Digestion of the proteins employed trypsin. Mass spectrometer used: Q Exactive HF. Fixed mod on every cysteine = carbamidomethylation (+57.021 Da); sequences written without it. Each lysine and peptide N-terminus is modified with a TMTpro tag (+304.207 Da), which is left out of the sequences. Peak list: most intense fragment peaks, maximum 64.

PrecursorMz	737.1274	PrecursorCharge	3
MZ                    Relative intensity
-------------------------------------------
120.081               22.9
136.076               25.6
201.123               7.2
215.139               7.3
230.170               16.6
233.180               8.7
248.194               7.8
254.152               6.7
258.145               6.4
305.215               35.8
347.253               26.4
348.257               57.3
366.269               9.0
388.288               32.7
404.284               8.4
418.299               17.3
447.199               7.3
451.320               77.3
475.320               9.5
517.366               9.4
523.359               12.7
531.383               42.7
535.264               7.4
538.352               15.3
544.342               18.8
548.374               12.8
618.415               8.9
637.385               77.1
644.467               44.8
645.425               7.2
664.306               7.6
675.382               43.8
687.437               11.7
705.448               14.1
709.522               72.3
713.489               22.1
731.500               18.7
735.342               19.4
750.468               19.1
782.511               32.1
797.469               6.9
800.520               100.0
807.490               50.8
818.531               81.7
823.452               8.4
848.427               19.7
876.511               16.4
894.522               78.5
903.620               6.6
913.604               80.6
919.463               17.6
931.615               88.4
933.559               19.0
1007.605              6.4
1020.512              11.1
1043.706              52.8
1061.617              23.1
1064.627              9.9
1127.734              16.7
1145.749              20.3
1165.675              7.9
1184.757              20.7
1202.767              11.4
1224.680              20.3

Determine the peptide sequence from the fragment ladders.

The 3+ precursor ion, m/z 737.1274, has neutral mass 2208.360 Da.

The y ions, taken from the C-terminus, build up from water plus a proton (19.018):
y1 451.320: +432.302 = K(+304.21)
y(n) 637.385: +186.065 = maybe W, or A + D, or E + G; order not shown
y(n) 750.468: +113.083 = L/I
y(n) 807.490: +57.022 = G
y(n) 894.522: +87.032 = S
y(n) 1007.605: +113.083 = L/I
y(n) 1064.627: +57.022 = G
y(n) 1165.675: +101.048 = T
Spacing between the final y ion and MH+: 1043.69 = a gap that this step does not resolve

b-ion ladder, read starting at the N-terminus, from a single proton (1.007):
b1 418.299: +417.292 = L/I with the terminal +304.21
b2 531.383: +113.084 = L/I
b3 644.467: +113.084 = L/I
b4 731.500: +87.033 = S
b5 818.531: +87.031 = S
b6 931.615: +113.084 = L/I
b8 1145.749: +214.134 = maybe L/I + T; order not shown
b9 1202.767: +57.018 = G

Given the precursor mass, the b ion at 931.615 and the y ion at 1165.675 break bonds that are 113.08 apart: L/I

Sequence with mass gaps: LLLSSLLTGLSGL<gap 186.065>K. Leu and Ile weigh the same, so both are written L.

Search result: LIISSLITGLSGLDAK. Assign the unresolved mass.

The gap of 186.065 is DA, calculated 186.064.
Calculated mass 2208.359 Da; observed 2208.360 Da.

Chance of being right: 99%
Annotated peaks:
* 201.123 = int(IS)
* 215.139 = int(IT)
* 258.145 = int(GLS)
* 305.215 = tag ion
* 418.299 = b1
* 451.320 = y1
* 531.383 = b2
* 637.385 = y3
* 644.467 = b3
* 713.489 = b4-H2O
* 731.500 = b4
* 750.468 = y4
* 800.520 = b5-H2O
* 807.490 = y5
* 818.531 = b5
* 876.511 = y6-H2O
* 894.522 = y6
* 903.620 = a6
* 913.604 = b6-H2O
* 931.615 = b6
* 1007.605 = y7
* 1064.627 = y8
* 1127.734 = b8-H2O
* 1145.749 = b8
* 1165.675 = y9
* 1184.757 = b9-H2O
* 1202.767 = b9